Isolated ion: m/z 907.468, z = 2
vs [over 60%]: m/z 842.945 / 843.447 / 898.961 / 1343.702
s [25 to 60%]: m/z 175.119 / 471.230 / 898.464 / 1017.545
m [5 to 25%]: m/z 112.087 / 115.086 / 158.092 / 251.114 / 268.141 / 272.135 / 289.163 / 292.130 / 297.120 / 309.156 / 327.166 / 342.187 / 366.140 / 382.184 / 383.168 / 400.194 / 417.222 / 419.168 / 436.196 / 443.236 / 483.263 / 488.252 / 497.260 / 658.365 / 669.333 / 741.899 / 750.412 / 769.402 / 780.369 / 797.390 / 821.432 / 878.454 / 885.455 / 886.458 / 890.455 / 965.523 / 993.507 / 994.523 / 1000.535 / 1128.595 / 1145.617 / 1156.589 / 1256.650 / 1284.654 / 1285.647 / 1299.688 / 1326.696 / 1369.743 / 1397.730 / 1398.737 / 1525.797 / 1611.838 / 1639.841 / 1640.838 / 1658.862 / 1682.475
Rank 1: EGQRPTQPVYQIQNR
How sure: 0.99
Modifications: none
Monoisotopic mass: 1812.9231 Da
Explained intensity: 85%
Precursor neutral mass: 1812.921 Da
Annotation: 898.96 (precursor-17^2+) | 1343.70 (y11) | 843.45 (y14^2+ iso1) | 842.95 (y14^2+) | 1017.55 (y8) | 898.46 (precursor-18^2+) | 471.23 (b4) | 175.12 (y1) | 797.39 (b7) | 272.14 (y2-17) | 993.51 (b9) | 1145.62 (y9) | 821.43 (y6) | 1156.59 (b10) | 1640.84 (b14 iso1) | 443.24 (a4) | 965.52 (a9) | 297.12 (b3-18) | 1285.65 (b11 iso1) | 1128.60 (y9-17) | 1398.74 (b12 iso1) | 1397.73 (b12) | 1639.84 (b14) | 1256.65 (a11) | 1326.70 (y11-17) | 400.19 (y3-17) | 327.17 (internal-PTQ) | 158.09 (y1-17) | 669.33 (b6) | 1284.65 (b11) | 497.26 (b9^2+) | 1000.54 (y8-17) | 417.22 (y3) | 1525.80 (b13) | 289.16 (y2) | 292.13 (internal-YQ) | 741.90 (y12-17^2+) | 658.37 (y5) | 780.37 (b7-17) | 1611.84 (a14) | 750.41 (y12^2+) | 112.09 (imm R-17) | 769.40 (a7) | 488.25 (b9-18^2+) | 309.16 (internal-PTQ-18) | 342.19 (internal-GQR)

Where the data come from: Sample from Homo sapiens. Conditions of this sample: clinical group: histologically normal; time: adult; material: CD8+ T cells; extract: SDS-PAGE gel protein fractionation; method: gel fractionation, LTQ Orbitrap Elite; fraction: 12. Protease for the digest: trypsin. The spectra were recorded with HCD fragmentation.